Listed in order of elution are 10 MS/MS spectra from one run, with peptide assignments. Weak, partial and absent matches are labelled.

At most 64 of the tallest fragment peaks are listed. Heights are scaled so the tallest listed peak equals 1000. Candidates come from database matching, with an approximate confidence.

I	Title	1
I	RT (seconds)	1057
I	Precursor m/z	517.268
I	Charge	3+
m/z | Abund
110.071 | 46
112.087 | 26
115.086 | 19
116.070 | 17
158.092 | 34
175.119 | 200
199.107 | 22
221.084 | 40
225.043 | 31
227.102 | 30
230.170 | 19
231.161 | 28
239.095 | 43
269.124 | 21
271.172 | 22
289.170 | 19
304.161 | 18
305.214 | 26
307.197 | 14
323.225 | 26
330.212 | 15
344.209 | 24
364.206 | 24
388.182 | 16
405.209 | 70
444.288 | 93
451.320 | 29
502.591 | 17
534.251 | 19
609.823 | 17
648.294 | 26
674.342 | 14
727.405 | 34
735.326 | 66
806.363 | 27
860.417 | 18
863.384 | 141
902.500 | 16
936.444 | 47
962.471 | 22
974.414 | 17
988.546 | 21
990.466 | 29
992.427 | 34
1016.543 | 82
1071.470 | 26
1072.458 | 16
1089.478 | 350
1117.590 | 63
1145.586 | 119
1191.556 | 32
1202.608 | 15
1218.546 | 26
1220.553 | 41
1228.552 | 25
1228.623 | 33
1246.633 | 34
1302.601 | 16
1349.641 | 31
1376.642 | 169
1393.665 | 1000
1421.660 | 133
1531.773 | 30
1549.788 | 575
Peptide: (tmtpro)-RPEGASNETER (secure)
Annotation: 112.087 -> Imm-R-NH3, 158.092 -> y(1)-NH3, 175.119 -> y(1), 231.161 -> b(1)^2+, 271.172 -> b(2)-NH3^2+, 304.161 -> y(2), 305.214 -> intact tag, 344.209 -> b(3)^2+, 364.206 -> b(4)-NH3^2+, 388.182 -> y(3)-NH3, 405.209 -> y(3), 534.251 -> y(4), 648.294 -> y(5), 727.405 -> b(4)-NH3, 735.326 -> y(6), 806.363 -> y(7), 863.384 -> y(8), 902.500 -> b(6), 974.414 -> y(9)-H2O, 988.546 -> a(7), 992.427 -> y(9), 1016.543 -> b(7), 1071.470 -> y(10)-H2O, 1072.458 -> y(10)-NH3, 1089.478 -> y(10), 1117.590 -> a(8), 1145.586 -> b(8), 1228.623 -> b(9)-H2O, 1246.633 -> b(9), 1549.788 -> parent

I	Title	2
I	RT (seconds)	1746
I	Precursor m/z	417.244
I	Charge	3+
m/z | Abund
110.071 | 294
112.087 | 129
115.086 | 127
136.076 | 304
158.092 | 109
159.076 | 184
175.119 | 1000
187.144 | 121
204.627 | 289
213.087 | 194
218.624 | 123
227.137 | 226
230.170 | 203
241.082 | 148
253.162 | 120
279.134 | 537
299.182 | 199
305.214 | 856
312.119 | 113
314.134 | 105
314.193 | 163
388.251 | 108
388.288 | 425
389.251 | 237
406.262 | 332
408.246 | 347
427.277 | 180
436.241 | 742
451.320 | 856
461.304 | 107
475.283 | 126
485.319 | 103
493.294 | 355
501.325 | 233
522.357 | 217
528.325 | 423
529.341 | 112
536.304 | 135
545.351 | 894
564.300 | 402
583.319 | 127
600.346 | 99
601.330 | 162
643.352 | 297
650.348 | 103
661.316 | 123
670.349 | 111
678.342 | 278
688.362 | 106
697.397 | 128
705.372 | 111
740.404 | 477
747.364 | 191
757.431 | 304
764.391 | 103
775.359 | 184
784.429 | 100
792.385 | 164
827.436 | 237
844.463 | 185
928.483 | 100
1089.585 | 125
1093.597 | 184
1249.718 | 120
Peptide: (tmtpro)-TSPDTLRR (secure)
Annotation: 112.087 -> Imm-R-NH3, 158.092 -> y(1)-NH3, 175.119 -> y(1), 305.214 -> intact tag, 314.134 -> internal PDT, 314.193 -> y(2)-NH3, 406.262 -> b(1), 427.277 -> y(3)-NH3, 475.283 -> b(2)-H2O, 493.294 -> b(2), 528.325 -> y(4)-NH3, 545.351 -> y(4), 583.319 -> internal PDTLR, 643.352 -> y(5)-NH3, 705.372 -> b(4), 740.404 -> y(6)-NH3, 757.431 -> y(6), 827.436 -> y(7)-NH3, 844.463 -> y(7), 1249.718 -> parent

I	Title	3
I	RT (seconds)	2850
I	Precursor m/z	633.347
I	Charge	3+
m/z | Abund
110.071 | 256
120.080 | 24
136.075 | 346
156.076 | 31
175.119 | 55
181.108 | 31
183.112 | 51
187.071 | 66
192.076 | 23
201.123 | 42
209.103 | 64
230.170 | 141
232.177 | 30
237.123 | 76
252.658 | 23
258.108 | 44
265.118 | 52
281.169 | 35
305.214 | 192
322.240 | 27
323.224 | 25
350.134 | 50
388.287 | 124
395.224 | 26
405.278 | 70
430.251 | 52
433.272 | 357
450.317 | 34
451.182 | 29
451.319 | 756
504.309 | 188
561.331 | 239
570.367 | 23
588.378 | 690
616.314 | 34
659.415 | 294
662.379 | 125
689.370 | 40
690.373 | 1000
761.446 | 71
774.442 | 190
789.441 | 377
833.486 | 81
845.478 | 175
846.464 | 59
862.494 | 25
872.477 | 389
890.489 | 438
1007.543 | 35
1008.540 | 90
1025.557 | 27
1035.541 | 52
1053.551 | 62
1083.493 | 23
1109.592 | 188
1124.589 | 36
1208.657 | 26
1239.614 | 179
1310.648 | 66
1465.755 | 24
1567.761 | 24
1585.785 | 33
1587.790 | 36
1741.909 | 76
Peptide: (tmtpro)-QAGEVTYADAHK(tmtpro) (secure)
Annotation: 110.071 -> Imm-H, 136.075 -> Imm-Y, 181.108 -> internal AH-CO, 183.112 -> internal VT-H2O, 187.071 -> internal GE, 201.123 -> internal VT, 209.103 -> internal AH, 237.123 -> internal TY-CO, 258.108 -> internal AGE, 265.118 -> internal TY, 305.214 -> intact tag, 350.134 -> internal YAD, 405.278 -> a(1), 433.272 -> b(1), 451.182 -> internal TYAD, 451.319 -> y(1), 504.309 -> b(2), 561.331 -> b(3), 570.367 -> y(2)-H2O, 588.378 -> y(2), 659.415 -> y(3), 662.379 -> a(4), 690.373 -> b(4), 761.446 -> a(5), 774.442 -> y(4), 789.441 -> b(5), 845.478 -> y(5), 862.494 -> a(6), 872.477 -> b(6)-H2O, 890.489 -> b(6), 1008.540 -> y(6), 1025.557 -> a(7), 1035.541 -> b(7)-H2O, 1053.551 -> b(7), 1109.592 -> y(7), 1124.589 -> b(8), 1208.657 -> y(8), 1239.614 -> b(9), 1310.648 -> b(10), 1465.755 -> y(11)

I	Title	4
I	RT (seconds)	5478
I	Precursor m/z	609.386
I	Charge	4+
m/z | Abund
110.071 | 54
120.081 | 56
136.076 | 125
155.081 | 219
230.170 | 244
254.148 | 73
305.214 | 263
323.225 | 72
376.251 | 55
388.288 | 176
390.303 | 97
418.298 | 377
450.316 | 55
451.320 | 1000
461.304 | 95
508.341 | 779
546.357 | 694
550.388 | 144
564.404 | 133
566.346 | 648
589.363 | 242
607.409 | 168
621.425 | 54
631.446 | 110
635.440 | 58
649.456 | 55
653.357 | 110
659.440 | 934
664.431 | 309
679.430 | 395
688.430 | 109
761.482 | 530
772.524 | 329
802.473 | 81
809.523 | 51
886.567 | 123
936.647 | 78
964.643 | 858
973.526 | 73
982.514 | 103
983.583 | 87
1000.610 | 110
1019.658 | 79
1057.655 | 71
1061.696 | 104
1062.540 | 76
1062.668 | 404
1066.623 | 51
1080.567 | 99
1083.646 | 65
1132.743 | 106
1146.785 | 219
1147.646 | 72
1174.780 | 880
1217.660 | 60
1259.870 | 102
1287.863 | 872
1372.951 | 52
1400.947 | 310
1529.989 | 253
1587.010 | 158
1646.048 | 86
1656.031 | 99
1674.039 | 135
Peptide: (tmtpro)-LNK(tmtpro)PILLEGSPGVGK(tmtpro) (secure)
Annotation: 155.081 -> internal PG, 254.148 -> internal PGV, 305.214 -> intact tag, 390.303 -> a(1), 418.298 -> b(1), 451.320 -> y(1), 508.341 -> y(2), 607.409 -> y(3), 664.431 -> y(4), 761.482 -> y(5), 936.647 -> a(3), 964.643 -> b(3), 1000.610 -> y(14)-NH3^2+, 1061.696 -> b(4), 1146.785 -> a(5), 1174.780 -> b(5), 1259.870 -> a(6), 1287.863 -> b(6), 1372.951 -> a(7), 1400.947 -> b(7), 1529.989 -> b(8), 1587.010 -> b(9), 1646.048 -> a(10), 1656.031 -> b(10)-H2O, 1674.039 -> b(10)

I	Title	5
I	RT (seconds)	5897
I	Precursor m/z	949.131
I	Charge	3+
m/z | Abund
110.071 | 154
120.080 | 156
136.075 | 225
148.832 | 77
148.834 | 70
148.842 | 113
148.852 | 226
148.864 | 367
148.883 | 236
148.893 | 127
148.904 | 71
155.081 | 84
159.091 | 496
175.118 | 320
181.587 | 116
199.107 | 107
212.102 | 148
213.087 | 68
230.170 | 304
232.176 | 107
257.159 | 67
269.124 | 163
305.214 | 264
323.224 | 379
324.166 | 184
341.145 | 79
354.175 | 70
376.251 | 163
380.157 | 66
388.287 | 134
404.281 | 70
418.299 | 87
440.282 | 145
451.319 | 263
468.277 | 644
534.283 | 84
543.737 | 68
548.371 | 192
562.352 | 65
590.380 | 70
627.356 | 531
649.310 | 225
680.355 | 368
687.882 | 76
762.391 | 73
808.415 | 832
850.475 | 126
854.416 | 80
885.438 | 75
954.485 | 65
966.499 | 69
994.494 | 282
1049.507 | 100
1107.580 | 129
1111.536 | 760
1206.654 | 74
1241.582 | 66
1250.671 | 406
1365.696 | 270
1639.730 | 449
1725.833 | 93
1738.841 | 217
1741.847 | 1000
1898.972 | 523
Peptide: (tmtpro)-YPDQWIVPGGGMEPEEEPGGAAVR (probable)
Annotation: 136.075 -> Imm-Y, 155.081 -> internal PG, 159.091 -> Imm-W, 175.118 -> y(1), 212.102 -> internal PGG, 213.087 -> internal PD, 257.159 -> y(2)-NH3, 269.124 -> internal PGGG, 305.214 -> intact tag, 341.145 -> internal PDQ, 354.175 -> internal PGGAA, 440.282 -> a(1), 468.277 -> b(1), 627.356 -> y(7), 680.355 -> b(3), 808.415 -> b(4), 885.438 -> y(9), 966.499 -> a(5), 994.494 -> b(5), 1107.580 -> b(6), 1111.536 -> y(11), 1206.654 -> b(7), 1639.730 -> y(17)

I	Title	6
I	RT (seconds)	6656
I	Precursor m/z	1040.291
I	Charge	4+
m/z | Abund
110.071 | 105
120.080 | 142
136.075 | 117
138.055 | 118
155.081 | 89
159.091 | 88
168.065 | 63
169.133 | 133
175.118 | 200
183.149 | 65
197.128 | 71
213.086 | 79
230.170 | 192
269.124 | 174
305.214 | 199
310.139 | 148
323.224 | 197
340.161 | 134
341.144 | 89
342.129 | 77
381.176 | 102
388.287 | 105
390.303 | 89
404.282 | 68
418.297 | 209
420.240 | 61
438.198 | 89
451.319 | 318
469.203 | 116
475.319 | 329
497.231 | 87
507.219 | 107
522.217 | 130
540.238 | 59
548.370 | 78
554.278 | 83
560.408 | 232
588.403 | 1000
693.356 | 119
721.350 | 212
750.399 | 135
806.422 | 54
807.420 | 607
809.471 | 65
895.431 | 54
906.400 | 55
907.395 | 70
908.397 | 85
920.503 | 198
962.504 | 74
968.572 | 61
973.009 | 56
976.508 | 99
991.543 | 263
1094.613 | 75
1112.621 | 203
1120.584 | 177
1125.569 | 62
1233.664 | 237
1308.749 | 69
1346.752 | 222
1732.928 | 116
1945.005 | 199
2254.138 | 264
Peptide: (tmtpro)-LGLPPGEGSPVPGNAEAGPPDPDESAVLLEAIGPVHQNR (probable)
Annotation: 110.071 -> Imm-H, 155.081 -> internal PG, 169.133 -> internal PV-CO, 175.118 -> y(1), 197.128 -> internal PV, 213.086 -> internal PD, 269.124 -> internal PGN, 305.214 -> intact tag, 310.139 -> internal PPD, 340.161 -> internal PGNA, 341.144 -> internal PGEG, 342.129 -> internal PDE, 381.176 -> internal PPGE, 390.303 -> a(1), 418.297 -> b(1), 438.198 -> internal PPGEG, 469.203 -> internal PGNAE, 475.319 -> b(2), 522.217 -> internal PPDPD, 540.238 -> internal PGNAEA, 554.278 -> y(4), 560.408 -> a(3), 588.403 -> b(3), 750.399 -> y(6), 807.420 -> y(7), 920.503 -> y(8), 968.572 -> b(7), 973.009 -> y(18)^2+, 991.543 -> y(9), 1094.613 -> b(9)-H2O, 1112.621 -> b(9), 1120.584 -> y(10), 1233.664 -> y(11), 1308.749 -> b(11), 1346.752 -> y(12), 1732.928 -> y(16), 1945.005 -> y(18), 2254.138 -> y(21)

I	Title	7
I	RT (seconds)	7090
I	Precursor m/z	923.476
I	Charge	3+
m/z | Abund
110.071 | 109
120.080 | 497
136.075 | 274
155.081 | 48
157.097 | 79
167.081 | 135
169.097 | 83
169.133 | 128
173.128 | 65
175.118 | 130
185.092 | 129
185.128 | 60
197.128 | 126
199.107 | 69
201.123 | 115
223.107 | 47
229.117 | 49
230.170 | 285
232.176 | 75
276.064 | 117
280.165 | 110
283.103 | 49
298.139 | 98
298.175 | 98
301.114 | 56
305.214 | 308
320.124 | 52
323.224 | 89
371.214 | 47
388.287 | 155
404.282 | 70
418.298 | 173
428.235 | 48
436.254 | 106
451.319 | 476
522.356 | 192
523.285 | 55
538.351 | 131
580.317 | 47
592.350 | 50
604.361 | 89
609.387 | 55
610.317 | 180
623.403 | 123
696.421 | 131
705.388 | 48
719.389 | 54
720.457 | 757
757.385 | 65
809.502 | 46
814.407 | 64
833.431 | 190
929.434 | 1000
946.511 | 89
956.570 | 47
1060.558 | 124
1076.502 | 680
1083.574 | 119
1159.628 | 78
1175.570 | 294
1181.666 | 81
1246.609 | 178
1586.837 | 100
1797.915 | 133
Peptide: (tmtpro)-MSSFGDFVALSDIC(cam)DVPTAK(tmtpro) (secure)
Annotation: 120.080 -> Imm-F, 169.133 -> internal VP-CO, 173.128 -> internal LS-CO, 185.128 -> internal AL, 197.128 -> internal VP, 199.107 -> internal PT, 201.123 -> internal LS, 229.117 -> internal DI, 276.064 -> internal C(cam)D, 280.165 -> internal VPT-H2O, 298.175 -> internal VPT, 305.214 -> intact tag, 320.124 -> internal FGD, 436.254 -> b(1), 451.319 -> y(1), 522.356 -> y(2), 523.285 -> b(2), 610.317 -> b(3), 623.403 -> y(3), 720.457 -> y(4), 757.385 -> b(4), 814.407 -> b(5), 929.434 -> b(6), 1076.502 -> b(7), 1175.570 -> b(8), 1246.609 -> b(9)

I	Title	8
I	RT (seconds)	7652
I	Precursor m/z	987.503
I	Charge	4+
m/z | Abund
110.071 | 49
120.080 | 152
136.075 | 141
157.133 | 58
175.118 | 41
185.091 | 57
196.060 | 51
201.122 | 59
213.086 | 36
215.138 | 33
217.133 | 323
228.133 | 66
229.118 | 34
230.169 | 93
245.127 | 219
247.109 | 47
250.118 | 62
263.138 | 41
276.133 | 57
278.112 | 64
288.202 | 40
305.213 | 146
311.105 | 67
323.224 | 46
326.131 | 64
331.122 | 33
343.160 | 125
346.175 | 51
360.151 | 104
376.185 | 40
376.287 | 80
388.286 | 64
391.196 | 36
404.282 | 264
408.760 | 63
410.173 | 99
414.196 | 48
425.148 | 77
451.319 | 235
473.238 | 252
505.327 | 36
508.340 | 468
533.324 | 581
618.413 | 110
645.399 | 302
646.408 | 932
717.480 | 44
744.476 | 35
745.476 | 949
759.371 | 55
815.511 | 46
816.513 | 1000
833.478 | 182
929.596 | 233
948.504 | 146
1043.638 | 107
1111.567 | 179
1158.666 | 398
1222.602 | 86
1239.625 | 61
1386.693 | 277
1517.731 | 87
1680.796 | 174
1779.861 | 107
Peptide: (tmtpro)-VEIVAINDPFIDLNYM(ox)VYMFQYDSTHGK(tmtpro) (secure)
Annotation: 110.071 -> Imm-H, 120.080 -> Imm-F, 136.075 -> Imm-Y, 185.091 -> internal DP-CO, 201.122 -> internal ID-CO, 213.086 -> internal DP, 217.133 -> internal PF-CO, 228.133 -> internal IN, 229.118 -> internal ID, 245.127 -> internal PF, 247.109 -> internal M(ox)V, 250.118 -> internal NY-CO, 263.138 -> internal VY, 276.133 -> internal FQ, 278.112 -> internal NY, 305.213 -> intact tag, 311.105 -> internal YM(ox), 343.160 -> internal IND, 376.185 -> internal FID, 376.287 -> a(1), 391.196 -> internal LNY, 404.282 -> b(1), 410.173 -> internal YM(ox)V, 414.196 -> internal AIND, 425.148 -> internal NYM(ox), 451.319 -> y(1), 473.238 -> internal DPFI, 505.327 -> a(2), 508.340 -> y(2), 533.324 -> b(2), 618.413 -> a(3), 645.399 -> y(3), 646.408 -> b(3), 717.480 -> a(4), 745.476 -> b(4), 759.371 -> y(10)^2+, 816.513 -> b(5), 833.478 -> y(5), 929.596 -> b(6), 948.504 -> y(6), 1043.638 -> b(7), 1111.567 -> y(7), 1158.666 -> b(8), 1222.602 -> y(8)-NH3, 1239.625 -> y(8), 1386.693 -> y(9), 1517.731 -> y(10), 1680.796 -> y(11), 1779.861 -> y(12)

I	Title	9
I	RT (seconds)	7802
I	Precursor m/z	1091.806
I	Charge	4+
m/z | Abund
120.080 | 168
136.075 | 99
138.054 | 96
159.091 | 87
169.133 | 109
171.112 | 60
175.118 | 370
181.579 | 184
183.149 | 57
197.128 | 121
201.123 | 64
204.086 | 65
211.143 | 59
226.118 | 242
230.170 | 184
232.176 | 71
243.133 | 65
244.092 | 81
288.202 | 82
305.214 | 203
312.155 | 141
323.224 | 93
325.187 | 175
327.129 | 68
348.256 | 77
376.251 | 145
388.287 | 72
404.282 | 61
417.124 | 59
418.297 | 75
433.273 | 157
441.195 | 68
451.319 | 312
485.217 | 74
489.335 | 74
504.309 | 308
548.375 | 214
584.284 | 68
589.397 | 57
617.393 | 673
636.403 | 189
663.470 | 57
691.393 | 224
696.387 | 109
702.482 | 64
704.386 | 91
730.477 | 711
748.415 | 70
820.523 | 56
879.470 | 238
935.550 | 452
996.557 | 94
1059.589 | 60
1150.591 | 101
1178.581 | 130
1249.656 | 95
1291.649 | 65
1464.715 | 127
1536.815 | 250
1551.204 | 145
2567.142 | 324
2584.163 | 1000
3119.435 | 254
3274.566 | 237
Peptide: (tmtpro)-QALIPVDEDGLEPQVC(cam)VIELGGTVGDIESM(ox)PFIEAFR (uncertain)
Annotation: 120.080 -> Imm-F, 175.118 -> y(1), 305.214 -> intact tag, 312.155 -> internal PVD, 325.187 -> internal PQV, 417.124 -> internal DEDG, 433.273 -> b(1), 441.195 -> internal PVDE, 485.217 -> internal PQVC(cam), 504.309 -> b(2), 584.284 -> internal PQVC(cam)V, 589.397 -> a(3), 617.393 -> b(3), 702.482 -> a(4), 730.477 -> b(4), 879.470 -> y(7), 1178.581 -> y(10)-CH4SO

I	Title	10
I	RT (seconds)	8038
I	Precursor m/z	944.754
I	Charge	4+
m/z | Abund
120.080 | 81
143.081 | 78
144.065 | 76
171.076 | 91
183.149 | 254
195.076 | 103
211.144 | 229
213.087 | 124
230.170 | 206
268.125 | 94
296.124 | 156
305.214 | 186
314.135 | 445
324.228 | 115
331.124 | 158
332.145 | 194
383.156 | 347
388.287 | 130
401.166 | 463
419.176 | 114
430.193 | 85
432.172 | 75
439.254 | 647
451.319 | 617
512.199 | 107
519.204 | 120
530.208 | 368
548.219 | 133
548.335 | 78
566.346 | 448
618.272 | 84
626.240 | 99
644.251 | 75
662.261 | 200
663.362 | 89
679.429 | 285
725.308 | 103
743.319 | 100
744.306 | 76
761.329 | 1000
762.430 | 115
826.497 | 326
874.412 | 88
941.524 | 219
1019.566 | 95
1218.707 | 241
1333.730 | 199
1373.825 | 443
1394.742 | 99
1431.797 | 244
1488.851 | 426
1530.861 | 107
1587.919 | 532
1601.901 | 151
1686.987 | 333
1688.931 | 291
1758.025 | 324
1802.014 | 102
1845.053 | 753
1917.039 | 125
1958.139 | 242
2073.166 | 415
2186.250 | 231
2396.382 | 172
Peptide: (ac)-TSTSENVLFGMGNPLLDISAVVDK(tmtpro)DFLDK(tmtpro) (secure)
Annotation: 120.080 -> Imm-F, 144.065 -> b(1), 183.149 -> internal PL-CO, 211.144 -> internal PL, 213.087 -> b(2)-H2O, 305.214 -> intact tag, 314.135 -> b(3)-H2O, 324.228 -> internal PLL, 331.124 -> internal SEN, 332.145 -> b(3), 401.166 -> b(4)-H2O, 419.176 -> b(4), 430.193 -> internal SENV, 432.172 -> internal TSEN, 439.254 -> internal PLLD, 451.319 -> y(1), 530.208 -> b(5)-H2O, 548.219 -> b(5), 548.335 -> y(2)-H2O, 566.346 -> y(2), 644.251 -> b(6)-H2O, 662.261 -> b(6), 663.362 -> internal DK(tmtpro)D, 679.429 -> y(3), 743.319 -> b(7)-H2O, 744.306 -> b(7)-NH3, 761.329 -> b(7), 762.430 -> internal VDK(tmtpro)D, 826.497 -> y(4), 874.412 -> b(8), 941.524 -> y(5), 1373.825 -> y(6), 1488.851 -> y(7), 1587.919 -> y(8), 1686.987 -> y(9), 1758.025 -> y(10), 1845.053 -> y(11), 1958.139 -> y(12), 2073.166 -> y(13), 2186.250 -> y(14), 2396.382 -> y(16)

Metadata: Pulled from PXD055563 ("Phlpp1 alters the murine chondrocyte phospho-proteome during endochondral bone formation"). Sample species: Mus musculus. Recorded for this sample: material: chondrocytes; extract: total protein (unenriched); fraction: 09. Cleavage enzyme: trypsin. The data come from Orbitrap Fusion Lumos.